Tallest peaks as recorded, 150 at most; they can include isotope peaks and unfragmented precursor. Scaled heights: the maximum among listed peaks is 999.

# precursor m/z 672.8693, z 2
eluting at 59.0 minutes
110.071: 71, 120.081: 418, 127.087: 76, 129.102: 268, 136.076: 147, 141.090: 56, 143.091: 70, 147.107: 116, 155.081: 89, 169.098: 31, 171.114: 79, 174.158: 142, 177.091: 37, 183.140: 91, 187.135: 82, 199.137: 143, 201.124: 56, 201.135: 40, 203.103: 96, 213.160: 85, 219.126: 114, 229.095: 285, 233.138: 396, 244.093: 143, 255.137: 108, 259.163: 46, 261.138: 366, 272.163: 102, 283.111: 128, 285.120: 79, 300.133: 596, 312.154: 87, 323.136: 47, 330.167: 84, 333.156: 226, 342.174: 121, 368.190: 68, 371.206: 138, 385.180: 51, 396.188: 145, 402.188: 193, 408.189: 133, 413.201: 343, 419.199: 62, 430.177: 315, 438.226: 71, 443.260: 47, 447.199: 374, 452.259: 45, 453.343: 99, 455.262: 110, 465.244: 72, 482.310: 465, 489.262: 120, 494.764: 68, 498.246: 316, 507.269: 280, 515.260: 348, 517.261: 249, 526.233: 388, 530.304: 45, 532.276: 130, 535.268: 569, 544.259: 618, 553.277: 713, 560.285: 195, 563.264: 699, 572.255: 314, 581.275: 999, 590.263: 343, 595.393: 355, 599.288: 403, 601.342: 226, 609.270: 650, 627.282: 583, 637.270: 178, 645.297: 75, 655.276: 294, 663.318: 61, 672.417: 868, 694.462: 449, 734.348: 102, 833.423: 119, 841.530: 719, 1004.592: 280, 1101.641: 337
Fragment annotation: 482.310 is y4, 595.393 is y5 +I, 694.462 is y6 +V, 841.530 is y7 +F, 1004.592 is y8 +Y, 1101.641 is y9 +P, 244.093 is b2 +EN, 323.136 is b3-H2O, 120.081 is F immonium, 136.076 is Y immonium
Likeliest peptide: ENPYFVIPLPR (confidence 99%)
Molecular formula: C65H97N15O16
Explained intensity: 17%
Bonds covered: 6 of 10
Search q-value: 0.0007
Measured neutral mass: 1343.724 Da

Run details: The protease used was trypsin.